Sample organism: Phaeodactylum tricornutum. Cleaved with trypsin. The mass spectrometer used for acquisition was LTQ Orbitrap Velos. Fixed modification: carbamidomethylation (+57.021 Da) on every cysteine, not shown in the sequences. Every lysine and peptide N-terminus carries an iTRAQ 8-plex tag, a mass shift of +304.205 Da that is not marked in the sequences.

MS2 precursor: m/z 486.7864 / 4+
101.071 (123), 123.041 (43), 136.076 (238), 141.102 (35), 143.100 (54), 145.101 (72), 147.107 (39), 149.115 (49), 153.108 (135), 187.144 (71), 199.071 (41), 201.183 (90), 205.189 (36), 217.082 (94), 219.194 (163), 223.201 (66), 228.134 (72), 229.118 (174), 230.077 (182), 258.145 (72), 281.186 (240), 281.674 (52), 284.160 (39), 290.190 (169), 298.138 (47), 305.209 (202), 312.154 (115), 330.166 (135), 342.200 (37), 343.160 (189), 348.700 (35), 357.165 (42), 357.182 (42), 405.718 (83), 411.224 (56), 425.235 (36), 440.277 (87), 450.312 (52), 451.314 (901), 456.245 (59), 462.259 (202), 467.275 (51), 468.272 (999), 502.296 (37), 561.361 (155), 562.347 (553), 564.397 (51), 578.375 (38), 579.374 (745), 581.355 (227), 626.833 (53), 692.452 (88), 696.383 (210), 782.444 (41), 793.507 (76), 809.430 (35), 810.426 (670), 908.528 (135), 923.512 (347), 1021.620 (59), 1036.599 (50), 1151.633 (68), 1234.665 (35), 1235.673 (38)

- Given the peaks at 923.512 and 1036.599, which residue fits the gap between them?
  With a residue mass of 113.084, leucine or isoleucine (L/I) matches the gap of 113.087.

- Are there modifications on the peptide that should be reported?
  No, nothing to report.

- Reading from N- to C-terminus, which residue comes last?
  K, lysine.

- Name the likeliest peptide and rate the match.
  YIDNLLDTIQK
Confidence: near certain, 99%
Alternatives: -

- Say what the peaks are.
  101.071 Q immonium, 136.076 Y immonium, 199.071 int DT-H2O, 217.082 int DT, 228.134 int NL, 229.118 int ID, 230.077 int DN, 281.674 y2-NH3^2, 290.190 y2^2, 305.209 cleaved tag, 312.154 int LDT-H2O, 330.166 int LDT, 342.200 int LLD, 343.160 int IDN, 440.277 a1, 451.314 y1, 456.245 int IDNL, 468.272 b1, 502.296 y6-H2O^2, 561.361 y2-H2O, 562.347 y2-NH3, 579.374 y2, 581.355 b2, 692.452 y3, 696.383 b3, 793.507 y4, 810.426 b4, 908.528 y5, 923.512 b5, 1021.620 y6, 1036.599 b6, 1151.633 b7, 1234.665 b8-H2O, 1235.673 b8-H2O M+1

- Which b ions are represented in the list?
  b1, b2, b3, b4, b5, b6 and b7.

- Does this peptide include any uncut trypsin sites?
  It has none.

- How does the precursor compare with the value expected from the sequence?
  theoretical_mz=486.7870; error=-1.2 ppm.

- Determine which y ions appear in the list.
  y1, y2, y3, y4, y5 and y6.